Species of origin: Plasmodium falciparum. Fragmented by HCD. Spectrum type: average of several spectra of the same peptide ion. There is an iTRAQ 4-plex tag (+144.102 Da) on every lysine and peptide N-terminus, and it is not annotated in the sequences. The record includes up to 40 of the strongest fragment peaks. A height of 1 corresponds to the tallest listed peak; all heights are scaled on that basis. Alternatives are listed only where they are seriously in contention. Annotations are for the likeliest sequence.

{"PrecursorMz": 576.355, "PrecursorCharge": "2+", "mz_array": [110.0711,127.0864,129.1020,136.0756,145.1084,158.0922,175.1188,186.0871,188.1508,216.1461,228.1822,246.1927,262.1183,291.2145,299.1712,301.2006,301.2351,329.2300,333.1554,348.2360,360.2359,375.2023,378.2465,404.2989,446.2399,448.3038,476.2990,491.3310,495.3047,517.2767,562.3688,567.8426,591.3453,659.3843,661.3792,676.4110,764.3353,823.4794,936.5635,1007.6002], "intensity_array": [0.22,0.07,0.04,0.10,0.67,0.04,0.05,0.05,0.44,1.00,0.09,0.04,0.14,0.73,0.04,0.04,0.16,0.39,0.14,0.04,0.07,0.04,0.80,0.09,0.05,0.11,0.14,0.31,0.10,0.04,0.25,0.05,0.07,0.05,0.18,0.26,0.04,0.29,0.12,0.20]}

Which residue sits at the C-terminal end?
Lysine, symbol K.

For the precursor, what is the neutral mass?
1150.695 Da, which is the difference m/z − 1.00728 multiplied by 2.

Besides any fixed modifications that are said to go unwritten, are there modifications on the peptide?
No.

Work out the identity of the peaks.
291.2145: y1 +K, 378.2465: y2 +S, 491.3310: y3 +L, 562.3688: y4 +A, 676.4110: y5 +N, 823.4794: y6 +F, 936.5635: y7 +I, 216.1461: b1 +A, 329.2300: b2 +I, 476.2990: b3 +F, 661.3792: b5 +NA, 360.2359: y2-H2O, 659.3843: y5-NH3, 188.1508: a1, 301.2351: a2, 448.3038: a3, 567.8426: precursor-NH3++, 158.0922: internal NA-CO, 186.0871: internal NA, 262.1183: internal FN, 299.1712: internal NAL, 333.1554: internal FNA, 375.2023: internal IFN, 446.2399: internal IFNA, 145.1084: cleaved tag

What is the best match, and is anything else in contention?
AIFNALSK
Probability: 0.99

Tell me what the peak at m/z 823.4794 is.
Ion y6 is the peak at m/z 823.4794: the last 6 residues (FNALSK), charge 1+.

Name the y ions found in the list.
y1, y2, y3, y4, y5, y6 and y7.

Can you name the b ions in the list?
b1, b2, b3 and b5.